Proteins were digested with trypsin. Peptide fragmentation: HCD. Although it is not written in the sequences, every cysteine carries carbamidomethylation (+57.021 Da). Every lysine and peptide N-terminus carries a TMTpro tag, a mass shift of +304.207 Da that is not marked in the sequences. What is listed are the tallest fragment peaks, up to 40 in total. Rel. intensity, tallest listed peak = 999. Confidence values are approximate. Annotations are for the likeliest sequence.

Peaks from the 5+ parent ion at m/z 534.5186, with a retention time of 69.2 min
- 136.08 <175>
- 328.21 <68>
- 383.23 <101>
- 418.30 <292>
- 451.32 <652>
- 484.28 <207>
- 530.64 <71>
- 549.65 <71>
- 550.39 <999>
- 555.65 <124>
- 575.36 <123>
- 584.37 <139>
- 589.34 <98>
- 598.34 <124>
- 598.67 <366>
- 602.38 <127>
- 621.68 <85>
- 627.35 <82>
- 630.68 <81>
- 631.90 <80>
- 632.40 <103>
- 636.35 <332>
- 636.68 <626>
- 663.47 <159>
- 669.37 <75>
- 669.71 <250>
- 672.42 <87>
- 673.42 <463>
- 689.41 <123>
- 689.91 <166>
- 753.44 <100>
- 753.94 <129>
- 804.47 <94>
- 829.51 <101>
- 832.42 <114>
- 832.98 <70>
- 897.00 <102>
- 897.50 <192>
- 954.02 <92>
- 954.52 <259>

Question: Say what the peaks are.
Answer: 451.32 y1 +K; 550.39 y2 +V; 663.47 y3 +I; 418.30 b1 +L; 575.36 b7^2; 631.90 b8^2 +I; 689.41 b9^2 +D; 753.44 b10^2 +Q; 897.00 b13^2 +TGE; 598.34 b13^3; 954.02 b14^2 +N; 636.35 b14^3; 669.37 b15^3 +V; 632.40 b8^2 M+1; 636.68 b14^3 M+1; 689.91 b9^2 M+1; 753.94 b10^2 M+1; 897.50 b13^2 M+1

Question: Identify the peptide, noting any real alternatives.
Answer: LERPVIHIDQTGENVIVK [99%]